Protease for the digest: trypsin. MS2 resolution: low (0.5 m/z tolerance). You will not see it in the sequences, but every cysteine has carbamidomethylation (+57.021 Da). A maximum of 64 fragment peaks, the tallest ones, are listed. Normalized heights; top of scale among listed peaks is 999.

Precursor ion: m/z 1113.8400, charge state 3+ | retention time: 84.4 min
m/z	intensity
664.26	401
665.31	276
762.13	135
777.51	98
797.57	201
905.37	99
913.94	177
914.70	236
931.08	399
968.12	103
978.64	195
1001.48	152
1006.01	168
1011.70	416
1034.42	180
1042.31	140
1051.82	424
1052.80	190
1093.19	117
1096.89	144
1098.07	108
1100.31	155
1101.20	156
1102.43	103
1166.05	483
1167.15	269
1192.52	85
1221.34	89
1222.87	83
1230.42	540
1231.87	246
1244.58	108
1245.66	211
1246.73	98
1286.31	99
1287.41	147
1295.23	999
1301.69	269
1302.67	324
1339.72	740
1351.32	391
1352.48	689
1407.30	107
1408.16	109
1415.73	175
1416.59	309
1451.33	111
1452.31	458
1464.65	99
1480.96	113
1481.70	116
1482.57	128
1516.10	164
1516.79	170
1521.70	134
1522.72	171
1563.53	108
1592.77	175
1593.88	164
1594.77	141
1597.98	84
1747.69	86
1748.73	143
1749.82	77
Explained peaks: 664.26 y5, 1301.69 y11, 1034.42 y8, 1592.77 y14, 1593.88 y14 M+1, 1287.41 y22 2+, 1096.89 b19 2+, 1521.70 y13, 1244.58 y10, 1464.65 y12, 905.37 y7, 777.51 y6, 1747.69 b14, 1192.52 b9
Interpretation: DICSKYFYDQCPAVAGYGPIEQLPDYNR
Match confidence: 99%
Lower-ranked matches: none close
Modifications: only the fixed ones; Cleavages seen: 12 of 27; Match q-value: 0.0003; Observed mass: 3338.498 Da